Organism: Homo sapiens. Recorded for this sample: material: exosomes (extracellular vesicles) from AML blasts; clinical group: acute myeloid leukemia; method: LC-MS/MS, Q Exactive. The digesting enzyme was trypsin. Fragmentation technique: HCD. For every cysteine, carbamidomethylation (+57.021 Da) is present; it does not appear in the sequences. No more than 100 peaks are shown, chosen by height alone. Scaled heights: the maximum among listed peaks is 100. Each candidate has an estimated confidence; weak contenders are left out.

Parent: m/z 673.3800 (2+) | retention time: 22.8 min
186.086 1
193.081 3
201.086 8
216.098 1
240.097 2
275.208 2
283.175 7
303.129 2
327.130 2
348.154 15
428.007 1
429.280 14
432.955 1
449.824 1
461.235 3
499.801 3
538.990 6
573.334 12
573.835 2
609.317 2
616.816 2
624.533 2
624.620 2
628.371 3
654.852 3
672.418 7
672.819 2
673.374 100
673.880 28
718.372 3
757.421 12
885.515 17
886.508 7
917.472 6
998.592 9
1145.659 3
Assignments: 275.208 -> y2 | 429.280 -> y4 | 628.371 -> y6 | 757.421 -> y7 | 885.515 -> y8 | 998.592 -> y9 | 499.801 -> y9^2 | 1145.659 -> y10 | 573.334 -> y10^2 | 201.086 -> b2 | 348.154 -> b3 | 461.235 -> b4 | 718.372 -> b6 | 917.472 -> b8 | 673.374 -> precursor^2 | 283.175 -> PGK internal | 573.835 -> y10^2 M+1 | 673.880 -> precursor^2 M+1
Leading candidate: AEFIKEAQPGKK
Confidence: firm, 99%
Elemental formula: C61H100N16O18; Share of listed intensity explained: 84%; Source protein: Chitinase-3-like protein 1 (CHI3L1, P36222); Species: Homo sapiens; Order not fixed by the main ion series: A1-E2, A7-Q8, P9-G10